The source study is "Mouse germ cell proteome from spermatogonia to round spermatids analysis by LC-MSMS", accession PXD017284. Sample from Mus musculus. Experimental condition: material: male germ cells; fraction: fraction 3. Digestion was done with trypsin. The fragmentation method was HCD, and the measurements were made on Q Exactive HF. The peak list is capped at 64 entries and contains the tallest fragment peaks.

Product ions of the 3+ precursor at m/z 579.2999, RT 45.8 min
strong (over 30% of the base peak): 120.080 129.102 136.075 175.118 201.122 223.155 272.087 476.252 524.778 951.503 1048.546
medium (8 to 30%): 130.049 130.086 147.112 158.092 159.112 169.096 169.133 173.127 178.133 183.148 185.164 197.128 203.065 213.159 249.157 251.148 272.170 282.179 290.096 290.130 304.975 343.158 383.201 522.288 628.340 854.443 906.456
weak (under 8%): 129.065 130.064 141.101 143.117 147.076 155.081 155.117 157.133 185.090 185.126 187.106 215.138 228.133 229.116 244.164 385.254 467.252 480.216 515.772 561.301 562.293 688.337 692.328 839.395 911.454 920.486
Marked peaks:
m/z 524.778: y10++
m/z 1048.546: y10
m/z 476.252: y9++
m/z 951.503: y9
m/z 175.118: y1
m/z 272.087: b3-H2O
m/z 203.065: b2
m/z 272.170: y2
m/z 290.096: b3
m/z 854.443: y8
m/z 158.092: y1-NH3
m/z 385.254: y3
m/z 515.772: y10-H2O++
Sequences that fit:
- SN(+0.98)SVSLVPPGSSHTLPR: 98%
Modifications: deamidation on N2
Monoisotopic mass: 1734.8901 Da
Mass error: -7.0 ppm
Cleavages seen: 8 of 16
Protein's organism: Mus musculus
Precursor neutral mass: 1734.878 Da
Residues the ladder does not order: S1-N2, V4-V7, G10-T14